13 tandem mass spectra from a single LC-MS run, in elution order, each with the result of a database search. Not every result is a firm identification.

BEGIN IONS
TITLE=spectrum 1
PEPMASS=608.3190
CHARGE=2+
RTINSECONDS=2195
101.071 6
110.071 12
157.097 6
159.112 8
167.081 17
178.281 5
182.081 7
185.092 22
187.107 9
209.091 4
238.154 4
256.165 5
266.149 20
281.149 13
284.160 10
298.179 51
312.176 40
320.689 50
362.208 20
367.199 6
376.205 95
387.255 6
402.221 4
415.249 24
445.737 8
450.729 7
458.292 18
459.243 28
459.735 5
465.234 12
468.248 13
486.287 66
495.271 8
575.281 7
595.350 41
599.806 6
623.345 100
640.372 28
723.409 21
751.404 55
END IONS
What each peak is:
182.081: y1 +Y
281.149: y2 +V
465.234: y4 +PS
415.249: b2 +[+229.1629]-GQ
486.287: b3 +A
623.345: b4 +H
312.176: b4^2+
751.404: b5 +Q
376.205: b5^2+
468.248: b7^2+ +PS
575.281: y5-H2O
367.199: b5-H2O^2+
459.243: b7-H2O^2+
459.735: b7-NH3^2+
387.255: a2
458.292: a3
595.350: a4
723.409: a5
599.806: precursor-NH3^2+
157.097: internal PS-CO
159.112: internal SV-CO
167.081: internal PS-H2O
185.092: internal PS
187.107: internal SV
266.149: internal PSV-H2O
284.160: internal PSV
101.071: imm(Q)
110.071: imm(H)
Call: [+229.1629]-GQAHQPSVY (prob. 0.99)
Elemental formula: C51[13C]4H83N14[15N]O16
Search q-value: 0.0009

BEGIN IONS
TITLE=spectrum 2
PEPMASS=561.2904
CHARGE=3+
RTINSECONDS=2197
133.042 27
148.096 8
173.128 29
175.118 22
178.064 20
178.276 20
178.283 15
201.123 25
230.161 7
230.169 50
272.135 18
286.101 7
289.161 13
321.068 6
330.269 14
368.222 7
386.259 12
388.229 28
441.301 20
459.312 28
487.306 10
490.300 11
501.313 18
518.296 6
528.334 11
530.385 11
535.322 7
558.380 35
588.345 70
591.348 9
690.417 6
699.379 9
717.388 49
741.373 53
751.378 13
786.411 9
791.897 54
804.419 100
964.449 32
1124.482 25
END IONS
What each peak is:
175.118: y1 +R
289.161: y2 +N
388.229: y3 +V
501.313: y4 +L
588.345: y5 +S
717.388: y6 +E
804.419: y7 +S
964.449: y8 +C[+57.0215]
1124.482: y9 +C[+57.0215]
741.373: y10^2+ +K[+229.1629]
791.897: y11^2+ +T
201.123: b2 +VT
558.380: b3 +K[+229.1629]
272.135: y2-NH3
699.379: y6-H2O
786.411: y7-H2O
173.128: a2
530.385: a3
321.068: internal C[+57.0215]C[+57.0215]
441.301: internal TK[+229.1629]-H2O
459.312: internal TK[+229.1629]
490.300: internal K[+229.1629]C[+57.0215]-CO
518.296: internal K[+229.1629]C[+57.0215]
133.042: imm(C(cam))
230.169: intact tag
Call: VTK[+229.1629]C[+57.0215]C[+57.0215]SESLVNR (prob. 0.99)
Elemental formula: C65[13C]4H121N20[15N]O23S2
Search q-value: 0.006

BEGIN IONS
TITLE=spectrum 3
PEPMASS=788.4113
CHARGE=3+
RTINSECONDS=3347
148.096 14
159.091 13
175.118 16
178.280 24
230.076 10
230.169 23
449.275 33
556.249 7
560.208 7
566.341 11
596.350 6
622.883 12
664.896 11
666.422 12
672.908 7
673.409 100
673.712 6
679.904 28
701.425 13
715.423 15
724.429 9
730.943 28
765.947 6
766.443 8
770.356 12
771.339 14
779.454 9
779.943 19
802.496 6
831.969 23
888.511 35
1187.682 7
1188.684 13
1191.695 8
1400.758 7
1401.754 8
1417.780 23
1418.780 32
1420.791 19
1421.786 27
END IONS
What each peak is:
175.118: y1 +R
673.409: y7^2+
831.969: y10^2+ +TTD
888.511: y11^2+ +I
673.712: y13^3+ +GW
230.076: b2 +DN
664.896: y7-NH3^2+
159.091: imm(W)
230.169: intact tag
Call: DNDGWITTDPK[+229.1629]K[+229.1629]QC[+57.0215]AR (prob. 0.90)
Elemental formula: C95[13C]8H165N27[15N]2O32S
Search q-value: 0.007

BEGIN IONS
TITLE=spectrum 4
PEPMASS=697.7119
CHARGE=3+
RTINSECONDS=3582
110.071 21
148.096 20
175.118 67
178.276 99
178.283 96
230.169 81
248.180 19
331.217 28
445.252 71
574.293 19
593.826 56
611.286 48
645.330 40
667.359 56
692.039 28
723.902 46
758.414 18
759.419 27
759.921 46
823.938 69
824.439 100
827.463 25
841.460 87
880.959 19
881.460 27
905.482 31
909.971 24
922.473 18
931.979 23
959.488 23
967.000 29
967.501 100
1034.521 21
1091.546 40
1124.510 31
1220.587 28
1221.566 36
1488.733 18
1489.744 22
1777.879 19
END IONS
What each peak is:
175.118: y1 +R
574.293: y6
645.330: y7 +A
758.414: y8 +I
905.482: y9 +F
1034.521: y10 +E
1091.546: y11 +G
1220.587: y12 +E
331.217: b1 +[+229.1629]-T
593.826: b7^2+
667.359: b8^2+ +F
723.902: b9^2+ +I
759.419: b10^2+ +A
823.938: b11^2+ +E
880.959: b13^2+ +GG
692.039: precursor-NH3^3+
230.169: intact tag
759.921: b10^2+ isotope
824.439: b11^2+ isotope
881.460: b13^2+ isotope
Call: [+229.1629]-TNS[-18.0106]K[+229.1629]EGEFIAEGGGVR (prob. 0.85)
Elemental formula: C85[13C]8H149N23[15N]2O29

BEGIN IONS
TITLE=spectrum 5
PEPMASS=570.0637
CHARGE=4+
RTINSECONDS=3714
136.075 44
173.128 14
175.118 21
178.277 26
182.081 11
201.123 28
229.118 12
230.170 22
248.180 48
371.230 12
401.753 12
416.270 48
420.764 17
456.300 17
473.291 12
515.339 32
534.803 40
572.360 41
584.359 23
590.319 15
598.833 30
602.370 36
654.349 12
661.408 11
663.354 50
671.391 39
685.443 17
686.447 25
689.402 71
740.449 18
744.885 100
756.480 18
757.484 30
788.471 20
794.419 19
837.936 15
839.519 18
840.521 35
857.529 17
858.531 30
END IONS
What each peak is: nothing assigned
Call: no confident match

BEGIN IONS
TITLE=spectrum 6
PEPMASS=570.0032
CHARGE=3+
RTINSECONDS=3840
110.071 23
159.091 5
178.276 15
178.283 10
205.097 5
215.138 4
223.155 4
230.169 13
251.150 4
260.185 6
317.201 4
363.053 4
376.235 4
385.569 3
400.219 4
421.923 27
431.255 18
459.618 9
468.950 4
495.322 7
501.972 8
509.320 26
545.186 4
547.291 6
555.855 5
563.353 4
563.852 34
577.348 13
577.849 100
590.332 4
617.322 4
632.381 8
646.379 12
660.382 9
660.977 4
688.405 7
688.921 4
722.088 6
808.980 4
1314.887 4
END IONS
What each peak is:
205.097: y1 +W
317.201: b1 +[+229.1629]-S
547.291: b3 +TE
660.382: b4 +I
509.320: b5^2+ +K[+229.1629]
577.849: b6^2+ +H
646.379: b7^2+ +H
632.381: a4
223.155: internal HI-CO
251.150: internal HI
495.322: internal K[+229.1629]H
110.071: imm(H)
159.091: imm(W)
230.169: intact tag
Call: [+229.1629]-STEIK[+229.1629]HHIVW (prob. 0.99)
Elemental formula: C74[13C]8H128N18[15N]2O19
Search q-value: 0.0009

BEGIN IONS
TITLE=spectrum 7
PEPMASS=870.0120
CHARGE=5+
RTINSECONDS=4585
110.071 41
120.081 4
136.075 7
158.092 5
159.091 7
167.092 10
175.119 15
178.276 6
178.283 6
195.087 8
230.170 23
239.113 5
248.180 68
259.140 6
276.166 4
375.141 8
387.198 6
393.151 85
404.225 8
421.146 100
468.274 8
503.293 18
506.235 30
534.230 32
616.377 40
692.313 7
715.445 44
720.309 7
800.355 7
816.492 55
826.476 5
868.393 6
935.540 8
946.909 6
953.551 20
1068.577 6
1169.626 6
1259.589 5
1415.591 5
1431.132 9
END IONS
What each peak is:
175.119: y1 +R
276.166: y2 +T
404.225: y3 +Q
503.293: y4 +V
616.377: y5 +L
715.445: y6 +V
816.492: y7 +T
953.551: y8 +H
1068.577: y9 +D
1169.626: y10 +T
800.355: b12^2+
158.092: y1-NH3
259.140: y2-NH3
387.198: y3-NH3
935.540: y8-H2O
468.274: y8-H2O^2+
167.092: internal GH-CO
195.087: internal GH
239.113: internal HT
110.071: imm(H)
120.081: imm(F)
136.075: imm(Y)
159.091: imm(W)
230.170: intact tag
Call: [+229.1629]-Q[-17.0265]DGHLWC[+57.0215]STTSNYEQDQK[+229.1629]YSFC[+57.0215]TDHTVLVQTR (prob. 0.20) or [+229.1629]-QDGHLWC[+57.0215]STTSN[-17.0265]YEQDQK[+229.1629]YSFC[+57.0215]TDHTVLVQTR (prob. 0.10)

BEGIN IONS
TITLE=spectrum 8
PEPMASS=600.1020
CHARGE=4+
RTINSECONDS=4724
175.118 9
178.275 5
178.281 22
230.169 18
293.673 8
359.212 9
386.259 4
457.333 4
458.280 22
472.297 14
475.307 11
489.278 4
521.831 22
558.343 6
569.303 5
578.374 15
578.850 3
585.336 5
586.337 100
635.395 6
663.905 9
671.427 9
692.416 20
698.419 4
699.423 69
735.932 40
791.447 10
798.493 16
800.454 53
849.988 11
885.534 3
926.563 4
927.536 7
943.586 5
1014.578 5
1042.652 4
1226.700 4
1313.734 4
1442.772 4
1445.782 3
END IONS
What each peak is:
175.118: y1 +R
359.212: b1 +[+229.1629]-E
472.297: b2 +I
586.337: b3 +N
699.423: b4 +L
558.343: a3
671.427: a4
230.169: intact tag
Call: [+229.1629]-EINLNN[+0.9840]MK[+229.1629]RTPIPQIR picked at isotope +1 (prob. 0.20) or [+229.1629]-ENLK[+229.1629]VLSVK[+229.1629]FDDM[+15.9949]R (prob. 0.20) or [+229.1629]-EINLNNMK[+229.1629]RTPIPQ[+0.9840]IR picked at isotope +1 (prob. 0.10) or [+229.1629]-EINLN[+0.9840]NMK[+229.1629]RTPIPQIR picked at isotope +1 (prob. 0.10)

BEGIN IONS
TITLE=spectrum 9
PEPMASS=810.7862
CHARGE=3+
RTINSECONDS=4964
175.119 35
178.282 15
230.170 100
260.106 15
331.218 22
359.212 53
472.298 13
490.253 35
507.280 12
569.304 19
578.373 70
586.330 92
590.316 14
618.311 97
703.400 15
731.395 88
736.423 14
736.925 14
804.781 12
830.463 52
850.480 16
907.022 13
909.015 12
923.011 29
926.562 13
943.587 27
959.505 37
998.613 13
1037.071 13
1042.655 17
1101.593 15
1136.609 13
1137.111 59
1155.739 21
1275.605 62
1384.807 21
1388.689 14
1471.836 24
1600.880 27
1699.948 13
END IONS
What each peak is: nothing assigned
Call: none found

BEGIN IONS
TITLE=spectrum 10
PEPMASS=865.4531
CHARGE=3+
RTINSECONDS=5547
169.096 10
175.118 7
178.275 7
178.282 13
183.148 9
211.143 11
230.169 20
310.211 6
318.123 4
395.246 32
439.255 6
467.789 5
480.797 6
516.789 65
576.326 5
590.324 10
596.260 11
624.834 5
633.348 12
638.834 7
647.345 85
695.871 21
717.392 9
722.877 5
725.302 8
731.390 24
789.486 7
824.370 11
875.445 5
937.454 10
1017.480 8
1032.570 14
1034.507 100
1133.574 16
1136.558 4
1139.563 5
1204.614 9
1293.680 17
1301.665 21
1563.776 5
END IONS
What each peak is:
175.118: y1 +R
596.260: y4 +NFC[+57.0215]
725.302: y5 +E
824.370: y6 +V
937.454: y7 +L
1034.507: y8 +P
1133.574: y9 +V
1204.614: y10 +A
1301.665: y11 +P
789.486: b3 +[+229.1629]-SK[+229.1629]D
395.246: b3^2+
1032.570: b5 +QD
516.789: b5^2+
590.324: b6^2+ +F
1293.680: b7 +N
647.345: b7^2+
695.871: b8^2+ +P
731.390: b9^2+ +A
318.123: y2-NH3
1017.480: y8-NH3
638.834: b7-NH3^2+
722.877: b9-NH3^2+
169.096: internal PA
183.148: internal PL-CO
211.143: internal PL
310.211: internal VPL
439.255: internal PLVE
230.169: intact tag
Call: [+229.1629]-SK[+229.1629]DQDFNPAVPLVENFC[+57.0215]R (prob. 0.99)
Elemental formula: C109[13C]8H182N28[15N]2O34S
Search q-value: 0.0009

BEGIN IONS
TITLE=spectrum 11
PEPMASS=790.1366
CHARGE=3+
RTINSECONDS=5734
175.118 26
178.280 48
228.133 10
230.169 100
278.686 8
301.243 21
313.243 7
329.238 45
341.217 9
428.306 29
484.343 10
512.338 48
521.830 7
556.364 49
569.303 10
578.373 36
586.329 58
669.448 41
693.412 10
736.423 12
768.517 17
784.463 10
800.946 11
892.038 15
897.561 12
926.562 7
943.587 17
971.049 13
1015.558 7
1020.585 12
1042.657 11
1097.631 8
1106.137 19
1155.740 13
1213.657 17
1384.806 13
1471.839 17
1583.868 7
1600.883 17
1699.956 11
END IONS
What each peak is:
175.118: y1 +R
943.587: y7
1042.657: y8 +V
521.830: y8^2+
1155.740: y9 +L
578.373: y9^2+
1384.806: y12 +GGD
1471.839: y13 +S
736.423: y13^2+
897.561: b6
1213.657: b10
892.038: b13^2+ +LVK[+229.1629]
926.562: y7-NH3
784.463: precursor-NH3^3+
341.217: internal VQL
512.338: internal K[+229.1629]PG
230.169: intact tag
Call: [+229.1629]-EVQLVVSGGDLVK[+229.1629]PGGSLR (prob. 0.35)

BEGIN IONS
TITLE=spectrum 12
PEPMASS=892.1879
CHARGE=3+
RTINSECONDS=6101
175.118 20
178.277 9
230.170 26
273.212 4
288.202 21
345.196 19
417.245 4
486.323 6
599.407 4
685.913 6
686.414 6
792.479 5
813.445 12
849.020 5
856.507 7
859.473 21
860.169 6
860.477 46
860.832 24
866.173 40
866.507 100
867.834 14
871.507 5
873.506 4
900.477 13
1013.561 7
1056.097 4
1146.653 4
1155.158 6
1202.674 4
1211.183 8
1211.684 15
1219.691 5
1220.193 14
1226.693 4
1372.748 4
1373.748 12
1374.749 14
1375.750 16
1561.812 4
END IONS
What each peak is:
175.118: y1 +R
685.913: b6^2+
871.507: b9^2+ +EEL
230.170: intact tag
686.414: b6^2+ isotope
Call: [+229.1629]-SK[+229.1629]SK[+229.1629]DHEELSLVASEAVR picked at isotope +2 (prob. 0.60)

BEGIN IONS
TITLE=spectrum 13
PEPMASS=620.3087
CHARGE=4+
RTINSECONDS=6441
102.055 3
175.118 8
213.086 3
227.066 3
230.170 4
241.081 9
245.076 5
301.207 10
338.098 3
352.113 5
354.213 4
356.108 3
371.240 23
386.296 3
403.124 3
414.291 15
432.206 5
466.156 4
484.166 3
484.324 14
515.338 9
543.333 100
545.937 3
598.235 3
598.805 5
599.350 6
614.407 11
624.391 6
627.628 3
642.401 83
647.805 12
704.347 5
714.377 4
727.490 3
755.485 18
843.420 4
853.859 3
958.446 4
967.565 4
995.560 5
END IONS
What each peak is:
175.118: y1 +R
371.240: y3 +PV
484.324: y4 +I
599.350: y5 +D
714.377: y6 +D
843.420: y7 +E
958.446: y8 +D
301.207: b1 +[+229.1629]-A
414.291: b2 +L
543.333: b3 +E
642.401: b4 +V
755.485: b5 +L
354.213: y3-NH3
853.859: y14-NH3^2+
624.391: b4-H2O
386.296: a2
515.338: a3
614.407: a4
727.490: a5
227.066: internal ED-H2O
245.076: internal ED
102.055: imm(E)
230.170: intact tag
Call: [+229.1629]-ALEVLQEEDLIDEDDIPVR, carrying a calcium ion in place of two protons (+37.947 Da) at an undetermined site (prob. 0.90)

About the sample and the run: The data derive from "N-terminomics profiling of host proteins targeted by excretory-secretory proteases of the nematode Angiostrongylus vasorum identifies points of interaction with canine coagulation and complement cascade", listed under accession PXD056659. The study covers Canis lupus familiaris and Angiostrongylus vasorum. The sample: material: plasma (citrate); health: healthy; tmt channels: Angiostrongylus vasorum ESP-treated and PBS control, 5 dogs each; extract: post-polymer N-terminal peptides (TAILS). Proteins were proteolysed with trypsin. Precursors were fragmented using HCD; instrument: Orbitrap Fusion Lumos.